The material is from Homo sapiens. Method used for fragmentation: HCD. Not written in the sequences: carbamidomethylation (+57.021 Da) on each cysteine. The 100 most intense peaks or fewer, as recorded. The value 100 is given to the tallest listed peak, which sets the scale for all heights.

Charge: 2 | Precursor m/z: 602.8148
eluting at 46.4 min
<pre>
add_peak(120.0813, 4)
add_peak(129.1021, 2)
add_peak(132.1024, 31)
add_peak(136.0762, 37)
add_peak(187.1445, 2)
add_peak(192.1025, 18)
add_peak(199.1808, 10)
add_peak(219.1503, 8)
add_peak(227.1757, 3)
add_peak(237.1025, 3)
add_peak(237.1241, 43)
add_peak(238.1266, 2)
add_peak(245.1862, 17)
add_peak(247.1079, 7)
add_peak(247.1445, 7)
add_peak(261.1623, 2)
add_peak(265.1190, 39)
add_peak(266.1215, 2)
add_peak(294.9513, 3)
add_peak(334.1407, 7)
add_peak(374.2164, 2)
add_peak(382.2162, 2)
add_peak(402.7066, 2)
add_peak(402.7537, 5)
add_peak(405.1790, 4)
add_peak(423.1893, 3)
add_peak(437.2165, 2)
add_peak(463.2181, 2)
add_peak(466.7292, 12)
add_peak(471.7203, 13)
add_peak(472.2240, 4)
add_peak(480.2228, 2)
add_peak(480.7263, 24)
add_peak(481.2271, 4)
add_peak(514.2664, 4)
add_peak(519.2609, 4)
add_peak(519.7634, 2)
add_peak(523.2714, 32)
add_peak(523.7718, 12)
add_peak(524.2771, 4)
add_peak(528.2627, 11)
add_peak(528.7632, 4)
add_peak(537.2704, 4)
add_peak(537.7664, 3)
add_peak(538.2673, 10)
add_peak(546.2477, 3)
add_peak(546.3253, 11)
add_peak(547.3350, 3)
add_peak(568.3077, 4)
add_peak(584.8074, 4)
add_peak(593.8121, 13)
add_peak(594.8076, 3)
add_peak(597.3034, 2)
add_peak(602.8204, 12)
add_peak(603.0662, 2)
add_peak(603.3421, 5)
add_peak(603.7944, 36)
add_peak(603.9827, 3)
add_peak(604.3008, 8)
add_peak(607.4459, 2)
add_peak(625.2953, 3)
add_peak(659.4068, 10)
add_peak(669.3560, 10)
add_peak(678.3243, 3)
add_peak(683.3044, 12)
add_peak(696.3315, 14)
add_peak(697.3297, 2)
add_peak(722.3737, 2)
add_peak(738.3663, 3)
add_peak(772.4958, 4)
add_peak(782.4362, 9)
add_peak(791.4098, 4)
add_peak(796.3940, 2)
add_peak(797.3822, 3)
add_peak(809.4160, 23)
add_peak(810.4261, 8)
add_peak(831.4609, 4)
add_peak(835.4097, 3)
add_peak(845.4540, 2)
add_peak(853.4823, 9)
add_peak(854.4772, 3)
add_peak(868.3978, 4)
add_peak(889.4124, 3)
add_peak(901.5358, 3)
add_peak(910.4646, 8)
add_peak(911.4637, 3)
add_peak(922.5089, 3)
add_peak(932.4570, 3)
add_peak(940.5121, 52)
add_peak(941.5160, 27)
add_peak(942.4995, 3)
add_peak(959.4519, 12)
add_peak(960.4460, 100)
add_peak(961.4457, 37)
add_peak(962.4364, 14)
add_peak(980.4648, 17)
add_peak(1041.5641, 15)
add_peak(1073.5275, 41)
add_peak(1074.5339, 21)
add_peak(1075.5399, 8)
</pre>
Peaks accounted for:
y1 +L 132.10
y2 +I 245.19
y5 +HDA 568.31
y6 +T 669.36
y7 +L 782.44
y8 +A 853.48
y9 +S 940.51
y10 +T 1041.56
b2 +YT 265.12
b4 +SA 423.19
b8 889.41
b9 +A 960.45
b9++ 480.73
b10 +I 1073.53
b10++ 537.27
y2-H2O 227.18
y9-H2O 922.51
b2-H2O 247.11
b3-H2O 334.14
b4-H2O 405.18
b9-H2O++ 471.72
b10-H2O++ 528.26
a2 237.12
p-H2O++ 593.81
p++ 602.82
internal HDAI 437.22
immonium Y 136.08
a2 M+1 238.13
b2 M+1 266.12
b9-H2O++ M+1 472.22
b9++ M+1 481.23
b10-H2O++ M+1 528.76
y9 M+1 941.52
b9 M+1 961.45
b10 M+1 1074.53
b10 M+2 1075.54
Shortlist:
- YTSALTHDAIL (confidence 0.99)
Chemical formula: C54H85N13O18
Precursor error: +1.2 ppm
Matched intensity: 60%
Cleavages seen: 9 of 10
Organism: Homo sapiens
Observed mass: 1203.615 Da
Order taken from the database: H7-D8